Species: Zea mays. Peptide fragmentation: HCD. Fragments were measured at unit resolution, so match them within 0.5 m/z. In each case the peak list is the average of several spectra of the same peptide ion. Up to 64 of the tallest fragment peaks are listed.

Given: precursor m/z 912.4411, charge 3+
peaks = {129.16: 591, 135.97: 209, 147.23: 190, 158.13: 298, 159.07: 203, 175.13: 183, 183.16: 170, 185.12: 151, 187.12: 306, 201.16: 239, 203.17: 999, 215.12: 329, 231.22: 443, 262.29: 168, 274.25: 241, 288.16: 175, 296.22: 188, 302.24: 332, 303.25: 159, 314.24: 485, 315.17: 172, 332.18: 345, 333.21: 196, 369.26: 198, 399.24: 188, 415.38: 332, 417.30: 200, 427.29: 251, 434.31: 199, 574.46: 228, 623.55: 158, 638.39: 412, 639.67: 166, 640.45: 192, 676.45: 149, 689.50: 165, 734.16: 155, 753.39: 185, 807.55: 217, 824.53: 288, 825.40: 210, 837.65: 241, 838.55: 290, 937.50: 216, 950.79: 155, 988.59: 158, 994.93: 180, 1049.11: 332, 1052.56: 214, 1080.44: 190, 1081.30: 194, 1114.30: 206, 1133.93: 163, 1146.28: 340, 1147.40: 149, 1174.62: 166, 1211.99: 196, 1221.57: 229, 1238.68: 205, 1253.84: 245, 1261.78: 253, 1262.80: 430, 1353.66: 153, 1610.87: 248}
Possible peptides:
1. MVTLMTATLVHALDWDLADGM[Oxidation]TADK [99%]
PTMs: oxidation on M21 | Chemical formula: C118H191N29O39S3 | Matched intensity: 42% | Stretches of unproven order: M1-V2, T6-A7, T8-A12, G20-M21, T22-A23
Ion assignments:
- 147.23: y1
- 262.29: y2
- 434.31: y4
- 638.39: y6
- 753.39: y7
- 824.53: y8
- 937.50: y9
- 1052.56: y10
- 1238.68: y11
- 1353.66: y12
- 734.16: y13++
- 994.93: y18++
- 1080.44: y20++
- 1146.28: y21++
- 231.22: b2
- 332.18: b3
- 129.16: y1-H2O
- 1221.57: y11-NH3
- 314.24: b3-H2O
- 427.29: b4-H2O
- 203.17: a2
- 417.30: y4-NH3 or a4